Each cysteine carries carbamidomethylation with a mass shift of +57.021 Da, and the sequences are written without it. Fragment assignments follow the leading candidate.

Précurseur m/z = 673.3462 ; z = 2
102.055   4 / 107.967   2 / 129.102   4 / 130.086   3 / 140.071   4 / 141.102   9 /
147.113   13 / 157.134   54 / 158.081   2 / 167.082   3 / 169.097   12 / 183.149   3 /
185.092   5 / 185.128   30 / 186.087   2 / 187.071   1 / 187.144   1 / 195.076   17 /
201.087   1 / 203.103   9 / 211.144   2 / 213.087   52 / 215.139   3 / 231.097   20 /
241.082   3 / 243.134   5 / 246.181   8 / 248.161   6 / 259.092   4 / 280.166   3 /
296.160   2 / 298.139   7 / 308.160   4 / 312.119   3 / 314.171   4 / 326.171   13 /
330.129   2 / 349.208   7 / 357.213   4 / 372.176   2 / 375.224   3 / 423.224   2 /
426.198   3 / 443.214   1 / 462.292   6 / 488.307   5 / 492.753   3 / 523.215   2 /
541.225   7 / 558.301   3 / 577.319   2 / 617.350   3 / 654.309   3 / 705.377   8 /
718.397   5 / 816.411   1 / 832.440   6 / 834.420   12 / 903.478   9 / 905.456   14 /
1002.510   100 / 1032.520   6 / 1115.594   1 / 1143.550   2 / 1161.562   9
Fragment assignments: {"y1": 147.113, "y2": 246.181, "y3": 375.224, "y4": 488.307, "y5": 617.350, "y6": 718.397, "y7": 832.440, "y8": 903.478, "y9": 1032.520, "y10": 1161.562, "b2": 185.128, "b3": 314.171, "b4": 443.214, "y1-H2O": 129.102, "y1-NH3": 130.086, "y3-H2O": 357.213, "y10-H2O": 1143.550, "b3-H2O": 296.160, "a2": 157.134, "internal EEA-H2O": 312.119, "internal EEA": 330.129, "internal LEE": 372.176, "E immonium": 102.055}
Match: ALEEANTELEVK
Chance of being right: 90%
Modifications: none | Elemental formula: C57H96N14O23 | Calculated monoisotopic mass: 1344.6773 Da | Intensity explained: 33% | Neutral mass: 1344.678 Da
Probable co-eluting peptide: ETLPAEQDLTTK, charge 2, m/z 673.35; its peaks: b2 231.097, y2 248.161, y3 349.208, y4 462.292, y5 577.319, y6 705.377, y7 834.420, y8 905.456, y9 1002.510, y10 1115.594

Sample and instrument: The sample was obtained from Mus musculus. Peptides were produced with trypsin as the protease. Data were collected on Q Exactive HF. Where isotope peaks gave a fragment's charge, it was converted to its singly charged m/z.